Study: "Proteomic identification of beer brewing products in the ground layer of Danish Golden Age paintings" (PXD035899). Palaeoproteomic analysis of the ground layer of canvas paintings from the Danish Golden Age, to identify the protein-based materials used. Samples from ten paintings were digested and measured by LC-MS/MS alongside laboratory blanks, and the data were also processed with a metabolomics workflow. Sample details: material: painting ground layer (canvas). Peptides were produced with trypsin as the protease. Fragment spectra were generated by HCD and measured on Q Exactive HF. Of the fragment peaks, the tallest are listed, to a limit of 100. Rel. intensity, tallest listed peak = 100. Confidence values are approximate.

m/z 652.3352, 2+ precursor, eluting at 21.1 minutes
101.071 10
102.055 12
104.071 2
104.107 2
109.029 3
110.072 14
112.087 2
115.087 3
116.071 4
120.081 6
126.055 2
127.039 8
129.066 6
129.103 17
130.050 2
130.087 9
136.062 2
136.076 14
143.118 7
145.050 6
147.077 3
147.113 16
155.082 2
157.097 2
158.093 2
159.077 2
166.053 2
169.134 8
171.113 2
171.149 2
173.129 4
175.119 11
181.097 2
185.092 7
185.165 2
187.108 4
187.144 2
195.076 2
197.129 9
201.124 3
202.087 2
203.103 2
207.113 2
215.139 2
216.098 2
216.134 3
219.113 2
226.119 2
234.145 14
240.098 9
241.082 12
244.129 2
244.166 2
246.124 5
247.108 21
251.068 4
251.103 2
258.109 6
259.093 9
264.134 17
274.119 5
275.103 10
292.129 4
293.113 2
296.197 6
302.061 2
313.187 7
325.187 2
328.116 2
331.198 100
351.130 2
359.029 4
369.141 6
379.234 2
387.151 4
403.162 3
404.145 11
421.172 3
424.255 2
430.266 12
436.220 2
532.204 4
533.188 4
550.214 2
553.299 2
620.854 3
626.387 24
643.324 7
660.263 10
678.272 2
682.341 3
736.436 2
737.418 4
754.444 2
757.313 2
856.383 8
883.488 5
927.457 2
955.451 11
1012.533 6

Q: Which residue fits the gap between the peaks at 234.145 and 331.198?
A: The residue mass of proline (P) is 97.053, which matches the gap of 97.053.

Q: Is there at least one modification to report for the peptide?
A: Yes, record deamidation on Q4.

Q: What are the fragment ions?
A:
  147.113 y1 +K
  234.145 y2 +S
  331.198 y3 +P
  430.266 y4 +V
  626.387 y6 +PV
  754.444 y7 +Q
  883.488 y8 +Q(deam)
  1012.533 y9 +E
  292.129 b2 +QY
  421.172 b3 +E
  550.214 b4 +Q(deam)
  678.272 b5 +Q
  129.103 y1-H2O
  130.087 y1-NH3
  216.134 y2-H2O
  313.187 y3-H2O
  736.436 y7-H2O
  737.418 y7-NH3
  274.119 b2-H2O
  275.103 b2-NH3
  403.162 b3-H2O
  404.145 b3-NH3
  532.204 b4-H2O
  533.188 b4-NH3
  660.263 b5-H2O
  757.313 b6-H2O
  856.383 b7-H2O
  955.451 b8-H2O
  101.071 a1
  264.134 a2
  643.324 p-H2O^2
  157.097 int(PS-CO)
  169.134 int(PV-CO)
  185.092 int(PS)
  197.129 int(PV)
  226.119 int(QP)
  241.082 int(EQ(deam)-H2O)
  258.109 int(Q(deam)Q)
  259.093 int(EQ(deam))
  293.113 int(YE)
  296.197 int(PVV)
  325.187 int(QPV)
  369.141 int(EQ(deam)Q-H2O)
  387.151 int(EQ(deam)Q)
  424.255 int(QPVV)
  102.055 imm(E)
  136.076 imm(Y)

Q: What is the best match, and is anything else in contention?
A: QYEQ(deam)QPVVPSK
Assignment confidence: near certain

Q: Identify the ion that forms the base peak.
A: m/z 331.198 is assigned as y3, that is, the last 3 residues (PSK), charge 1+.

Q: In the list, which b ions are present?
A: b2, b3, b4 and b5.

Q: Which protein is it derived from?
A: Glutenin (Glu1Bx6, A0A1B0Z3C8, Triticum aestivum), residues 69 to 79 (shared; other genes: 11).